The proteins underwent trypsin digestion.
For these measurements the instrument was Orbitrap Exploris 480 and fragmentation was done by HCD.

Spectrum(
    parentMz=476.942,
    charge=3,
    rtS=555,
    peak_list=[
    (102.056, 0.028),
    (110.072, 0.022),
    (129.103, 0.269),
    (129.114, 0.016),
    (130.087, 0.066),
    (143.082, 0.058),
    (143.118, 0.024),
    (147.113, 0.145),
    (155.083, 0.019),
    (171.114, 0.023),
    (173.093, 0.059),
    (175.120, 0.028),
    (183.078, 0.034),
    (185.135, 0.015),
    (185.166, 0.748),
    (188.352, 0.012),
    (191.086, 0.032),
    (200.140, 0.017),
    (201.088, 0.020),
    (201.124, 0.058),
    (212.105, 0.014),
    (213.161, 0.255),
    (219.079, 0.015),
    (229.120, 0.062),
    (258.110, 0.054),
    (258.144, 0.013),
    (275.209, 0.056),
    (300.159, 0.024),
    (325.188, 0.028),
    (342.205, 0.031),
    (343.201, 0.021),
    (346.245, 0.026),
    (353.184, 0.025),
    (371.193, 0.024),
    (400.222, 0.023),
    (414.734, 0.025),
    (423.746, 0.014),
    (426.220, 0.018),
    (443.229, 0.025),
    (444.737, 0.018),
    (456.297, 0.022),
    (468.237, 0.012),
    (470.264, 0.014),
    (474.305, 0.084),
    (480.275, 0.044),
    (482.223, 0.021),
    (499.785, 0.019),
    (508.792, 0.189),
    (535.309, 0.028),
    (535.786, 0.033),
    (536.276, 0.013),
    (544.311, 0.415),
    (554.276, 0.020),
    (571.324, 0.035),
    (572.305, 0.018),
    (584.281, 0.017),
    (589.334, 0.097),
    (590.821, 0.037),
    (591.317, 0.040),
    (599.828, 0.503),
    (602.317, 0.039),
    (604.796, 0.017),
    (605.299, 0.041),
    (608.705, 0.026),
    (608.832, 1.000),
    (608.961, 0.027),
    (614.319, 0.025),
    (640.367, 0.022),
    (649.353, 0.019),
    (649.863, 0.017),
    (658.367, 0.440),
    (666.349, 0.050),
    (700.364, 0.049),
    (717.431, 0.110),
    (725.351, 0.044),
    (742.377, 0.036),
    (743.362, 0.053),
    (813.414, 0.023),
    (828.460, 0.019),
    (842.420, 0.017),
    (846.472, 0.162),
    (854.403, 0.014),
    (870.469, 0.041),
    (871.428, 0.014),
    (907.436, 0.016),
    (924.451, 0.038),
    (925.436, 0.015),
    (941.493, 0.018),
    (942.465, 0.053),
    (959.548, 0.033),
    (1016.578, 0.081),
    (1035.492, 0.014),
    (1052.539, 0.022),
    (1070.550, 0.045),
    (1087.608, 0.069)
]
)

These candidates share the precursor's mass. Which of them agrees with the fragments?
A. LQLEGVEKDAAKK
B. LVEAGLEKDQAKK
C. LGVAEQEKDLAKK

Result: B, LVEAGLEKDQAKK. Matching the b and y ions to the spectrum gives 5 for A, 17 for B and 8 for C.

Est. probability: 0.99
Marked peaks:
102.06,E immonium
129.10,y1-18
130.09,y1-17
143.12,internal GL-28
147.11,y1
171.11,internal GL
173.09,internal EA-28
183.08,internal EA-18
185.17,a2
200.14,internal AK
201.09,internal EA
201.12,internal VE-28
213.16,b2
229.12,internal VE
258.11,internal EAG
258.14,internal EK
275.21,y2
300.16,internal VEA
342.21,b3
346.25,y3
371.19,internal EAGL
414.73,y7-18^2
443.23,internal KDQA
456.30,y4-18
470.26,b5
474.31,y4
499.79,y9-18^2
508.79,y9^2
535.31,y10-18^2
544.31,y10^2
571.32,y5-18
572.31,y5-17
589.33,y5
599.83,y11-18^2
608.83,y11^2
658.37,y12^2
717.43,y6
828.46,y7-18
846.47,y7
959.55,y8
1016.58,y9
1087.61,y10